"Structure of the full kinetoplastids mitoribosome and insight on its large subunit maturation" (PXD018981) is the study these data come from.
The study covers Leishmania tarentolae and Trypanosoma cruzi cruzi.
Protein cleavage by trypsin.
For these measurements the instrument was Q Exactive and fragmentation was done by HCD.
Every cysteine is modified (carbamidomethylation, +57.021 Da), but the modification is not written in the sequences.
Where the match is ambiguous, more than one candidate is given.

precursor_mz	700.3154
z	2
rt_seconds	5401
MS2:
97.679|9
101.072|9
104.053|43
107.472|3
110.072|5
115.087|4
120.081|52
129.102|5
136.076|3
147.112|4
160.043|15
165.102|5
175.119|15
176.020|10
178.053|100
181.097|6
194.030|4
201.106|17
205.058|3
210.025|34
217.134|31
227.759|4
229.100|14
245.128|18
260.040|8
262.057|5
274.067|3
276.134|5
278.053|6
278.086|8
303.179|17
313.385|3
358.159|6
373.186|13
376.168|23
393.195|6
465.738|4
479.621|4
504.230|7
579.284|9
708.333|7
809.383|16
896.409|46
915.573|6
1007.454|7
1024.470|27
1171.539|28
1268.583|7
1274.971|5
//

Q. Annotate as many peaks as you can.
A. 175.12 (y(1)), 303.18 (y(2)), 579.28 (y(4)), 708.33 (y(5)), 809.38 (y(6)), 896.41 (y(7)), 1024.47 (y(8)), 1171.54 (y(9)), 1268.58 (y(10)), 229.10 (b(2)), 376.17 (b(3)), 504.23 (b(4)), 1007.45 (y(8)-NH3), 358.16 (b(3)-H2O), 201.11 (a(2)), 217.13 (internal PF-CO), 245.13 (internal PF), 276.13 (internal FQ), 373.19 (internal PFQ), 101.07 (Imm-Q), 104.05 (Imm-M), 120.08 (Imm-F)

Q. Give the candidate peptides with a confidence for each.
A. MPFQSTEFEQR
Chance of being right: 0.90